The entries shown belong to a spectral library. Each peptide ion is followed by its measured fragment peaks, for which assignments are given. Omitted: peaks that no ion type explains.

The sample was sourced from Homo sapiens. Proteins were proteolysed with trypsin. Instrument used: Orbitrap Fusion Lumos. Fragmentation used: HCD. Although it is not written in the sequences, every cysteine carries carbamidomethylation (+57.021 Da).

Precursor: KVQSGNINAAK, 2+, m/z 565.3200
129.101 100 [y1-H2O]
130.085 11 [y1-NH3]
147.112 20 [y1]
218.149 12 [y2]
228.134 7 [int VQ]
228.170 12 [b2]
289.185 6 [y3]
338.216 5 [b3-H2O]
356.229 8 [b3]
403.229 12 [y4]
421.227 6 [b8++]
448.233 5 [b9-NH3++]
456.747 11 [b9++]
516.314 6 [y5]
556.318 8 [p-H2O++]
556.806 27 [p-NH3++]
614.317 7 [b6]
687.377 17 [y7]
727.410 8 [b7]
774.407 39 [y8]
841.443 9 [b8]
884.455 13 [y9-H2O]
885.440 37 [y9-NH3]
895.454 5 [b9-NH3]
902.466 63 [y9]
912.487 13 [b9]
983.527 11 [b10]
1001.535 50 [y10]
Est. probability: 99%

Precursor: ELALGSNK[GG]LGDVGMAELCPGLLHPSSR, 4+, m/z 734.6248
201.087 5 [int AE]
215.138 34 [a2]
225.122 7 [b2-H2O]
243.133 22 [b2]
268.165 7 [int PGL]
286.138 4 [int LGD]
296.160 11 [b3-H2O]
314.171 26 [b3]
381.249 7 [int PGLL]
389.149 4 [int GMAE]
433.746 4 [y8++]
446.236 46 [y4]
482.273 38 [y9++]
501.243 6 [int GSNK[GG]]
553.780 6 [y10-NH3++]
562.288 25 [y10++]
583.295 24 [y5]
618.832 8 [y11++]
674.344 6 [y12-H2O++]
683.350 12 [y12++]
696.379 11 [y6]
718.869 20 [y13++]
812.902 31 [y15++]
837.086 4 [y23+++]
862.439 8 [y16++]
866.480 8 [y8]
898.444 4 [y25+++]
919.947 4 [y17++]
927.491 4 [b8]
948.458 17 [y18++]
963.536 100 [y9]
1004.999 7 [y19++]
1123.566 32 [y10]
1194.617 7 [b11-H2O]
1195.599 4 [b11-NH3]
1212.619 4 [b11]
1236.647 10 [y11]
1350.687 3 [b13-H2O]
1365.694 5 [y12]
Est. probability: 99%